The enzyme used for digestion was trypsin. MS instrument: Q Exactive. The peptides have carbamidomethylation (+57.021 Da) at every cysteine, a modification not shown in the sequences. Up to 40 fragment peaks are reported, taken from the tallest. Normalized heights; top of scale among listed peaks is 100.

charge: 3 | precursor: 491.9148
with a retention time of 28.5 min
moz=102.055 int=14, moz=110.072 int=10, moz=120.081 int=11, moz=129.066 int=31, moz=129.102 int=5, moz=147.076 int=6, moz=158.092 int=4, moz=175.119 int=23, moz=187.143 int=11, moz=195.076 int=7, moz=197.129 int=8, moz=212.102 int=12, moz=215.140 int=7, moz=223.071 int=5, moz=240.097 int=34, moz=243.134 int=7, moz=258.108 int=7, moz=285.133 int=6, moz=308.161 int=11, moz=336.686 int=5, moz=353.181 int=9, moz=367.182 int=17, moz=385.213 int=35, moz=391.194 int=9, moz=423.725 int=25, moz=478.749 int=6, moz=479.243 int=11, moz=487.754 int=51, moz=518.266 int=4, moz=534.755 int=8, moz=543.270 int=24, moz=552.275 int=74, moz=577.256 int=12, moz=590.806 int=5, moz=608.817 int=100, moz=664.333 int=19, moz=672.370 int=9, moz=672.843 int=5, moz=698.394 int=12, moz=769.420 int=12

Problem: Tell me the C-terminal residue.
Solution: Arginine (R).

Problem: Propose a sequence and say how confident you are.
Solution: EQLEQLRGESER
Posterior probability: 99%

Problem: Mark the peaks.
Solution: {"a1": 102.055, "y1-NH3": 158.092, "y1": 175.119, "int. LE-CO": 215.140, "b2-H2O": 240.097, "int. LE": 243.134, "b2": 258.108, "b3-H2O": 353.181, "y6^2": 367.182, "y3": 391.194, "y7^2": 423.725, "y8-H2O^2": 478.749, "y8-NH3^2": 479.243, "y8^2": 487.754, "y9-H2O^2": 543.270, "y9^2": 552.275, "y5": 577.256, "y10^2": 608.817, "y11-NH3^2": 664.333, "y11^2": 672.843}

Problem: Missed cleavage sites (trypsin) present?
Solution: Yes: after R7 (1 in all).

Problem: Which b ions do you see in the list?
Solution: b2.

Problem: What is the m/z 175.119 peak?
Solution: That's y1 at m/z 175.119, in other words the last residue (R), charge 1+.

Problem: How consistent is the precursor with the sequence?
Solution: The calculated value is m/z 491.9146, and the resulting error is +0.4 ppm.